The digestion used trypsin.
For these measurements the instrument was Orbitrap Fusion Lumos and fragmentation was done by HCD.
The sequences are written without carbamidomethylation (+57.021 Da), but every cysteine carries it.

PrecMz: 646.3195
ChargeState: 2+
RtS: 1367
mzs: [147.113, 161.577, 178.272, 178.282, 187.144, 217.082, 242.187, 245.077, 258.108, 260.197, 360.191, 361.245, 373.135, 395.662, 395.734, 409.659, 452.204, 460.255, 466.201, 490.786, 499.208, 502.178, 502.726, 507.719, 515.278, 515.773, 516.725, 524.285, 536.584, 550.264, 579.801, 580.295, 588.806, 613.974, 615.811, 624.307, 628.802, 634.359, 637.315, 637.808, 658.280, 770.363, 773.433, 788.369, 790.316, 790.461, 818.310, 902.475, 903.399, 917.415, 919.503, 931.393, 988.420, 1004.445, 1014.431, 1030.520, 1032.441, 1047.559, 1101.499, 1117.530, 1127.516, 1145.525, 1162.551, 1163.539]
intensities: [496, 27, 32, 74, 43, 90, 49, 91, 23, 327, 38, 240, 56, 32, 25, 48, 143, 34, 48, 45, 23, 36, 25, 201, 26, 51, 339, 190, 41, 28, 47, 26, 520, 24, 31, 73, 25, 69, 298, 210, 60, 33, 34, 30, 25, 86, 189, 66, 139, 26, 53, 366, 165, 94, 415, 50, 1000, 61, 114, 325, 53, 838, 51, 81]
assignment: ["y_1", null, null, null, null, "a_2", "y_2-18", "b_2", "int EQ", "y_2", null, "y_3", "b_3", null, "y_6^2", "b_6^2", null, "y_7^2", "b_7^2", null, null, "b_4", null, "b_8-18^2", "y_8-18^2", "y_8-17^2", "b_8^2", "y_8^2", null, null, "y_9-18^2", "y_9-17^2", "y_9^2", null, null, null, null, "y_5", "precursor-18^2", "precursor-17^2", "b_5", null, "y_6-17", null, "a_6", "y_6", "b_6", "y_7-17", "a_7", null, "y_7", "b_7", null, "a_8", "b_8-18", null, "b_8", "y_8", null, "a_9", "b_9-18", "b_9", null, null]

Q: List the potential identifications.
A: DEQERCITIK
Match confidence: 0.99
Other contenders: none

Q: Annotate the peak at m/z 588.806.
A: m/z 588.806 represents y_9^2, namely the last 9 residues (EQERCITIK), charge 2+.